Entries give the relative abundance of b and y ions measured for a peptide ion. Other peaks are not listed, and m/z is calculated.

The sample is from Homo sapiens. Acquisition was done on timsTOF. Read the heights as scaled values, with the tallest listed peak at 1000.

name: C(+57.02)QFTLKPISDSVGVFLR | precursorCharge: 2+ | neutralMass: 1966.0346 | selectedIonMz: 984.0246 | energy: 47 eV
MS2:
979.521/1000 [y9+]; 289.096/835 [b2+]; 1317.753/823 [y12+]; 435.271/797 [y3+]; 1189.658/747 [y11+];
1376.688/734 [b12+]; 436.165/658 [b3+]; 650.297/620 [b5+]; 778.392/595 [b6+]; 1092.605/456 [y10+];
1190.587/380 [b10+]; 537.213/329 [b4+]; 777.462/114 [y7+]
//

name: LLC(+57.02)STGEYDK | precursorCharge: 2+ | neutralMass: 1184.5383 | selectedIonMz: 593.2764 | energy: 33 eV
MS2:
799.347/1000 [y7+]; 959.378/693 [y8+]; 1072.462/558 [y9+]; 425.203/380 [y3+]; 611.267/368 [y5+];
712.315/325 [y6+]; 761.350/190 [b7+]; 554.246/172 [y4+]
//

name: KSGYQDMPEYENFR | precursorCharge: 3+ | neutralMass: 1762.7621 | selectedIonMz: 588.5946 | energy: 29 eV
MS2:
340.156/1000 [b6++]; 679.305/950 [b6+]; 477.719/893 [y7++]; 564.278/884 [b5+]; 954.432/769 [y7+];
728.336/727 [y5+]; 810.345/711 [b7+]; 282.642/653 [b5++]; 436.230/587 [y3+]; 364.672/562 [y5++];
857.379/521 [y6+]; 565.273/463 [y4+]; 436.219/438 [b4+]; 322.187/421 [y2+]; 1036.440/74 [b9+]
//

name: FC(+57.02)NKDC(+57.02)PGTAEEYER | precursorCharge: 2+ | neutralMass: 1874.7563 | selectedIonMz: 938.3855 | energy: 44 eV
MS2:
596.267/1000 [y4+]; 796.347/924 [y6+]; 825.302/565 [b6+]; 1051.469/304 [y9+]; 954.416/283 [y8+]
//